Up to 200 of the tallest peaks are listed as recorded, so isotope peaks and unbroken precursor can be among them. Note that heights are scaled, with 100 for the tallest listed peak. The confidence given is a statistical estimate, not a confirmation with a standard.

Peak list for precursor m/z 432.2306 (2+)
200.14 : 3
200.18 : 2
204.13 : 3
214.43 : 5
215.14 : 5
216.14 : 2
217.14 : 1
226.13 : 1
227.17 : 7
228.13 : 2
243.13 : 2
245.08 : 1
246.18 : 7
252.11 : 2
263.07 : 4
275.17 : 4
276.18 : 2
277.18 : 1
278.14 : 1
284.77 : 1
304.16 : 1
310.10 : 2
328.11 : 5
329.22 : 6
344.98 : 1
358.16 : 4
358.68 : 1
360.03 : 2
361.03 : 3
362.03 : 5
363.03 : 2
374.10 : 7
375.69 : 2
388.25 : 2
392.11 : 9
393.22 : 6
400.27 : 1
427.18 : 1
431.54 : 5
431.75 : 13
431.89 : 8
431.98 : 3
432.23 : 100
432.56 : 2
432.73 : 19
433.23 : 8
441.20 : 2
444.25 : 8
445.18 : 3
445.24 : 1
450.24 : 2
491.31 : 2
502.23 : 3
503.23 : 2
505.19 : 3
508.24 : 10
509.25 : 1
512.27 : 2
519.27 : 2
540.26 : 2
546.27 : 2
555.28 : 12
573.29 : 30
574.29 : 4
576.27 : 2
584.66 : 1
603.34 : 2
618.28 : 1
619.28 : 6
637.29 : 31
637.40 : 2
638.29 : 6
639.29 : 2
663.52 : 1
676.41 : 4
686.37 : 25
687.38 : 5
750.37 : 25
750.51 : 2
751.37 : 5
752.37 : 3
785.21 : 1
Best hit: ILEDM[Oxidation]VK
Reliability: firm
Competing matches: nothing close
PTMs: oxidation on M5
Elemental formula: C37H66N8O13S
Monoisotopic mass: 862.4470 Da
Error: -0.4 ppm
Intensity explained: 65%
Organism: Rattus norvegicus
Observed mass: 862.447 Da
Specificity: one end was not made by the enzyme
Residues whose order the peaks leave open: V6-K7
Identified fragments:
432.23,precursor²⁺
637.29,y5
573.29,y5-CH4SO
686.37,y6-CH4SO
750.37,y6
432.73,precursor²⁺ M+1
508.24,y4
392.11,int EDM[Oxidation]
433.23,precursor²⁺ M+2
246.18,y2
374.10,int EDM[Oxidation]-H2O
329.22,y3-CH4SO
393.22,y3
638.29,y5 M+1
619.28,y5-H2O
751.37,y6 M+1
358.16,int LED
574.29,y5-CH4SO M+1
752.37,y6 M+2
375.69,y6²⁺
639.29,y5 M+2
618.28,b5

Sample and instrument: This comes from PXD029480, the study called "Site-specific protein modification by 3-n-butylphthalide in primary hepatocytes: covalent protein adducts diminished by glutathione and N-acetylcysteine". Derived from Rattus norvegicus. The enzyme used for digestion was trypsin. Data acquired on Q Exactive HF-X.